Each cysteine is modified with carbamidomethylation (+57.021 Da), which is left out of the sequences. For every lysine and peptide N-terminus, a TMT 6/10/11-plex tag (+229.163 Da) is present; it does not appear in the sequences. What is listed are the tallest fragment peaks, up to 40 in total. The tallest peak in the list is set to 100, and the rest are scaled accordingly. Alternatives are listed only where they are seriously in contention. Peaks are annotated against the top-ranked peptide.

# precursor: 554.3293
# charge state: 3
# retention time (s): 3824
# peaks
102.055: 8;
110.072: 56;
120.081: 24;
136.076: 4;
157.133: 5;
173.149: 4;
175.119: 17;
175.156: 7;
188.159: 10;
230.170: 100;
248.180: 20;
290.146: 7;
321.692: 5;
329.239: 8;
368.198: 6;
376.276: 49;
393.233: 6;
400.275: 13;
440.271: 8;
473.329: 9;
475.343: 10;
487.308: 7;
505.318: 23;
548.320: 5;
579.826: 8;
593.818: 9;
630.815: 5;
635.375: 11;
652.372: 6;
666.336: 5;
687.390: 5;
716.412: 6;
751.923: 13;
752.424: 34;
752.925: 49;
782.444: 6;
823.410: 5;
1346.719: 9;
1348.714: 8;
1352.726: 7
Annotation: 102.055 -> Imm-E | 120.081 -> Imm-F | 136.076 -> Imm-Y | 230.170 -> tag ion | 376.276 -> y1 | 393.233 -> b1 | 440.271 -> b3++ | 475.343 -> y2 | 548.320 -> precursor-H2O+++ | 593.818 -> b5++ | 635.375 -> y3 | 782.444 -> y4
Interpretation: YKEFCVK
Reliability: 0.99
Mods: only the fixed ones
Elemental formula: C69[13C]12H128N13[15N]3O18S
Theoretical neutral mass: 1659.9627 Da
Share of listed intensity explained: 40%
Backbone bonds with an ion: 5 of 6
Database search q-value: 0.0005
Protein's organism: Bos taurus
Precursor neutral mass: 1659.966 Da

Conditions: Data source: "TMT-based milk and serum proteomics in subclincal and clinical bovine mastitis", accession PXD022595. In terms of species, the sample is from Bos taurus. Experimental condition: material: serum. The peptides result from digestion with trypsin. Acquisition instrument: Q Exactive.